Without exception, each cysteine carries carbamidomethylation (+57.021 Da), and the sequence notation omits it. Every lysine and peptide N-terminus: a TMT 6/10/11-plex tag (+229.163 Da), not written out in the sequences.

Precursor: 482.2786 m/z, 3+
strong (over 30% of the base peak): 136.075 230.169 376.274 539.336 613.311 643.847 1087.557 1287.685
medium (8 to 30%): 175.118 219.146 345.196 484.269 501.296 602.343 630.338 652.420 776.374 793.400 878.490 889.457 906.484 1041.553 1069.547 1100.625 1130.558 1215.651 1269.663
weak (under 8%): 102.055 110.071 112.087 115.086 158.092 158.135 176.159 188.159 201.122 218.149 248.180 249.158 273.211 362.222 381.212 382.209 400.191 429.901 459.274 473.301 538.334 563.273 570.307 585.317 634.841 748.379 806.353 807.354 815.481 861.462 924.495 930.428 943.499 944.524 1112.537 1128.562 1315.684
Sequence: DREYLYK
Certainty: high, 99%
Not ruled out: n/a
Molecular formula: C61[13C]8H107N13[15N]2O18 | Intensity explained: 56% | Bonds covered: 6 of 6 | From protein: Glucosidase 2 subunit beta (NEMVEDRAFT_v1g245724, A7SJQ2) | Location: 430-436 | Organism: Nematostella vectensis | Order not fixed by the main ion series: none
Assigned peaks: 376.274: y1, 539.336: y2, 652.420: y3, 815.481: y4, 944.524: y5, 1100.625: y6, 345.196: b1, 501.296: b2, 630.338: b3, 793.400: b4, 906.484: b5, 1069.547: b6, 484.269: b2-NH3, 613.311: b3-NH3, 776.374: b4-NH3, 889.457: b5-NH3, 473.301: a2, 602.343: a3, 878.490: a5, 1041.553: a6, 102.055: imm E, 112.087: imm R-NH3, 136.075: imm Y, 230.169: intact tag

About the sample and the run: Taxonomy: Nematostella vectensis. Sample conditions: material: decellularized mesoglea (extracellular matrix). Cleavage enzyme: trypsin. MS used: Q Exactive.